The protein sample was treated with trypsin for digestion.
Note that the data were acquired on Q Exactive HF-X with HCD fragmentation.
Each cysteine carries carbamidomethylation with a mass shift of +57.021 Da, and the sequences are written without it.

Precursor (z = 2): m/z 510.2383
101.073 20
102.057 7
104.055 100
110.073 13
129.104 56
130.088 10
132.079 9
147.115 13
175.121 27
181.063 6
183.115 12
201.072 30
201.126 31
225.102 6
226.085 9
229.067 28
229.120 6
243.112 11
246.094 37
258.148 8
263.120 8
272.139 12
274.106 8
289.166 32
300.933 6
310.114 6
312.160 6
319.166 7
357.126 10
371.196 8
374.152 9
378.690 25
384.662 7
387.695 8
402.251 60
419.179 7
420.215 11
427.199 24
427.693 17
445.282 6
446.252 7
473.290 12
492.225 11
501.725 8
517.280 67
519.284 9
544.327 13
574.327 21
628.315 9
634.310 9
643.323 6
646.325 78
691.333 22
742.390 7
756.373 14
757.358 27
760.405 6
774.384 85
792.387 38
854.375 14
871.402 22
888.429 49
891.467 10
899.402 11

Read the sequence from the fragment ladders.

The precursor at m/z 510.2383 with charge 2+ has a neutral mass of 1018.462 Da.

Reading the y ions from the C-terminus, with water plus a proton (19.018) as the start:
y1 175.121: +156.103 = R
y2 289.166: +114.045 = N
y3 402.251: +113.085 = L/I
y4 517.280: +115.029 = D
y5 646.325: +129.045 = E
y6 774.384: +128.059 = Q
y7 888.429: +114.045 = N
Taking the last y ion from MH+ leaves 131.04 = M

b series (read from the N-terminus; start 1.007, a proton):
b2 246.094: +245.087 = a gap (could be M + N, in either order)
b3 374.152: +128.058 = Q

The spectrum is assigned to MNQEDLNR, calculated mass 1018.450 Da. Telling L from I takes more than these masses.

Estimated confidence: 0.99
Peak labels:
immonium M 104.055
y6+ 774.384
y5+ 646.325
y4+ 517.280
y3+ 402.251
y7+ 888.429
b2+ 246.094
y2+ 289.166
internal DL-CO 201.126
b2-NH3+ 229.067
y6-NH3+ 757.358
y1+ 175.121
y6-H2O++ 378.690
y7-NH3+ 871.402
immonium Q 101.073
y6-H2O+ 756.373
y2-NH3+ 272.139
internal NQ 243.112
b3-NH3+ 357.126
y5-H2O+ 628.315
b3+ 374.152
y6++ 387.695
parent-NH3++ 501.725
immonium E 102.057
internal DL 229.120